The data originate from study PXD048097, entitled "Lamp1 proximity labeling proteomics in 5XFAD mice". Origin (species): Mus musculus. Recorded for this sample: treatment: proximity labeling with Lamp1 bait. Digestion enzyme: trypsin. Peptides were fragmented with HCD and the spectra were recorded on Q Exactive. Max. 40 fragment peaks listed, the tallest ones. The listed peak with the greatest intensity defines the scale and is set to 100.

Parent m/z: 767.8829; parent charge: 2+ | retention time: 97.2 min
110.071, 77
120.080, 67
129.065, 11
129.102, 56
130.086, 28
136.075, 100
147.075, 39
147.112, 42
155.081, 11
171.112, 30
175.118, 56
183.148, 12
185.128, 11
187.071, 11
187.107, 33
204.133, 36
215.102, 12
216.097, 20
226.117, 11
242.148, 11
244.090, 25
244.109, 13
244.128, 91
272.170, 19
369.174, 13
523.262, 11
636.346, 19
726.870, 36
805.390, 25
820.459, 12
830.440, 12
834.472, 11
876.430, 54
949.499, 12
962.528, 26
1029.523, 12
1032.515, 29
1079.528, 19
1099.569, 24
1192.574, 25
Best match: ENVDQEALLNYAR
Confidence in the match: high, 90%
Monoisotopic mass: 1533.7423 Da | Mass error: +5.8 ppm | Backbone bonds with an ion: 7 of 12 | From protein: [F-actin]-monooxygenase MICAL3 (Mical3, Q8CJ19) | Species: Mus musculus | Precursor neutral mass: 1533.751 Da | Order taken from the database: E1-N2, D4-Q5, A7-L8, N10-A12
Ion assignments: {"136.075": "Y immonium", "175.118": "y1", "216.097": "a2", "244.090": "b2", "523.262": "y4", "636.346": "y5", "820.459": "y7", "949.499": "y8", "1192.574": "y10"}